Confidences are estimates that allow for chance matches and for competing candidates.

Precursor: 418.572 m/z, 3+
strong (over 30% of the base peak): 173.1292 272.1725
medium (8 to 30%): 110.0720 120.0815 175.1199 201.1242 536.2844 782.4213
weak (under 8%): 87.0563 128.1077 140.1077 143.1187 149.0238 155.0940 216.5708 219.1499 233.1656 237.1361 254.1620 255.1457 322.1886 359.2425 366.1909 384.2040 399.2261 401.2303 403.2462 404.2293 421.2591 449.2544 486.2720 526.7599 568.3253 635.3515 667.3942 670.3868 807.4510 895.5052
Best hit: SLFVHK[Propionyl]VDPR, fairly confident, 90%
PTMs: propionylation on K6
Monoisotopic mass: 1252.6928 Da
Share of listed intensity explained: 82%
Bond coverage: 6 of 9
Order taken from the database: S1-L2, F3-V4, V7-D8
Peak assignments: y2 (272.17), a2 (173.13), internal HK[Propionyl]VD (536.28), imm. F (120.08), y1 (175.12), imm. H (110.07), b2 (201.12), internal FVH (384.20), internal HK[Propionyl] (322.19), internal FVHK[Propionyl] (568.33), y6 (807.45), y2-NH3 (255.15), internal VHK[Propionyl] (421.26), y2-H2O (254.16), y5 (670.39), internal K[Propionyl]VD (399.23), internal VH (237.14), y6^2 (404.23), y4 (486.27)

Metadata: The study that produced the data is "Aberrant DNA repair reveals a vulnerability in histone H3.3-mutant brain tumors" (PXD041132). Material from Homo sapiens was analysed. Sample details: strain: U2OS; material: cells (histone gel bands from total extract). Proteolytic enzyme: trypsin. For these measurements the instrument was Q Exactive HF and fragmentation was done by HCD.